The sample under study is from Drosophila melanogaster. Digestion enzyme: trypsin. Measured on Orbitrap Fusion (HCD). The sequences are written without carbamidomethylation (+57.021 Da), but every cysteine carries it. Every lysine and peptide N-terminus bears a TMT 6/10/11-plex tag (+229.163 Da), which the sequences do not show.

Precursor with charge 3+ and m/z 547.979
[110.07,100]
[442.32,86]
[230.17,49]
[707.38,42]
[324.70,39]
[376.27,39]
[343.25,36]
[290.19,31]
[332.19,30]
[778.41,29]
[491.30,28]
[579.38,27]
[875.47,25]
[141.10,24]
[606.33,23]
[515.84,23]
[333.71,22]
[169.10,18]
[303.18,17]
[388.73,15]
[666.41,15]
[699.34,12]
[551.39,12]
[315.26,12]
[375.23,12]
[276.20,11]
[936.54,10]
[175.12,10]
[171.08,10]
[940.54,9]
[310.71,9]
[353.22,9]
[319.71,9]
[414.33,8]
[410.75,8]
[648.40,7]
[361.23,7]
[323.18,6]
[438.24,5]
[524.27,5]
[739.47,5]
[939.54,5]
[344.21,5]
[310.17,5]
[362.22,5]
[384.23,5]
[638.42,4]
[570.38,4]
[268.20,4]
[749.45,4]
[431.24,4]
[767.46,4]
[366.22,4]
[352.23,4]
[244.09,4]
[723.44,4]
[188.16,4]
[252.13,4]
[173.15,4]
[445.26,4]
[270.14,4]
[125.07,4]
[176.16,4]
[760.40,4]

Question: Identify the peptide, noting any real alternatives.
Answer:
#1 IVHSTPATDDK 0.99

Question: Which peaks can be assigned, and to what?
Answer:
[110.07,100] [Imm-H]
[442.32,86] [b2+]
[230.17,49] [cleaved tag]
[707.38,42] [y4+]
[324.70,39] [b4-H2O++]
[376.27,39] [y1+]
[343.25,36] [b1+]
[290.19,31] [b3++]
[332.19,30] [?]
[778.41,29] [y5+]
[491.30,28] [y2+]
[579.38,27] [b3+]
[875.47,25] [y6+]
[141.10,24] [internal PA-CO]
[606.33,23] [y3+]
[515.84,23] [?]
[333.71,22] [b4++]
[169.10,18] [internal PA]
[303.18,17] [?]
[388.73,15] [?]
[666.41,15] [b4+]
[699.34,12] [?]
[551.39,12] [a3+]
[315.26,12] [a1+]
[375.23,12] [b5-H2O++]
[276.20,11] [?]
[936.54,10] [?]
[175.12,10] [?]
[171.08,10] [?]
[940.54,9] [?]
[310.71,9] [?]
[353.22,9] [?]
[319.71,9] [?]
[414.33,8] [a2+]
[410.75,8] [?]
[648.40,7] [b4-H2O+]
[361.23,7] [?]
[323.18,6] [?]
[438.24,5] [y6++]
[524.27,5] [?]
[739.47,5] [a5+]
[939.54,5] [?]
[344.21,5] [?]
[310.17,5] [?]
[362.22,5] [?]
[384.23,5] [b5++]
[638.42,4] [a4+]
[570.38,4] [?]
[268.20,4] [?]
[749.45,4] [b5-H2O+]
[431.24,4] [?]
[767.46,4] [b5+]
[366.22,4] [?]
[352.23,4] [?]
[244.09,4] [?]
[723.44,4] [?]
[188.16,4] [?]
[252.13,4] [internal TPA-H2O]
[173.15,4] [?]
[445.26,4] [?]
[270.14,4] [internal TPA]
[125.07,4] [?]
[176.16,4] [?]
[760.40,4] [y5-H2O+]

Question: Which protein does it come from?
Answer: Transcription factor BTF3 (bic, Q9U9Q7), residues 27 to 37.